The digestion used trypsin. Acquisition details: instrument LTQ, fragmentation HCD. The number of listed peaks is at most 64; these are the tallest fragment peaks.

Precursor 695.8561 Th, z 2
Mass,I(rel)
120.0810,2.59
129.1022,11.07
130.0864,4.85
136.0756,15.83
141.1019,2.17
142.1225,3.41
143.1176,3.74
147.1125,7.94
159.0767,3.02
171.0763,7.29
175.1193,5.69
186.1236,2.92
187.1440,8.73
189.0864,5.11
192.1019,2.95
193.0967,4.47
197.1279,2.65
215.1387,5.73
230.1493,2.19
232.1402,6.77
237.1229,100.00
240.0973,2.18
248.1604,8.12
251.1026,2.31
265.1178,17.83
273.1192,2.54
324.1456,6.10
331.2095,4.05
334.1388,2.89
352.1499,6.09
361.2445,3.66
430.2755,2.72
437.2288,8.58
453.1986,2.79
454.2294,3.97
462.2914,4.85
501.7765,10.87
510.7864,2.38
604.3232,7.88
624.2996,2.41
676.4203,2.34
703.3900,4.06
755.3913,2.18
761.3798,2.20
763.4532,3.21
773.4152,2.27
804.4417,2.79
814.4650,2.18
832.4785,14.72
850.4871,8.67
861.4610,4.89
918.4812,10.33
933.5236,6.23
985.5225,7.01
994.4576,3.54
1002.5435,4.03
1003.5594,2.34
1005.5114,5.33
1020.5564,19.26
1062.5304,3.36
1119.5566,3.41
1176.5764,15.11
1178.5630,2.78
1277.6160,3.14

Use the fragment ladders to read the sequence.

Neutral precursor mass: 1389.698 Da, from m/z 695.8561 at charge 2+.

y ions: C-terminus first, starting mass water plus a proton (19.018):
y1 175.1193: +156.1015 = R
y2 232.1402: +57.0209 = G
y3 331.2095: +99.0693 = V
y4 430.2755: +99.0660 = V
y? 604.3232: +174.0477 = perhaps S + S
y? 703.3900: +99.0668 = V
y? 804.4417: +101.0517 = T
y? 861.4610: +57.0193 = G
y? 918.4812: +57.0202 = G
y? 1005.5114: +87.0302 = S
y? 1062.5304: +57.0190 = G
y? 1119.5566: +57.0262 = G
y? 1176.5764: +57.0198 = G
y? 1277.6160: +101.0396 = T
From: last y ion; to: whole peptide (MH+); difference: 113.09 = L/I

Sequence with mass gaps: LTGGGSGGTV{174.0477}VVGR. Any L could be I.

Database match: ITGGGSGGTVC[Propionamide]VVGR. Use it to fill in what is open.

174.0477 Da is C[Propionamide], whose residues add up to 174.046.
Peptide mass: 1389.703 Da (calculated).

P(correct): 0.90
Fragment assignments:
1176.5764 → y13
918.4812 → y9
187.1440 → a2
604.3232 → y5
232.1402 → y2
215.1387 → b2
175.1193 → y1
1005.5114 → y10
861.4610 → y8
703.3900 → y6
331.2095 → y3
1119.5566 → y12
1062.5304 → y11
1277.6160 → y14
804.4417 → y7
430.2755 → y4
197.1279 → b2-H2O
273.1192 → internal TGGG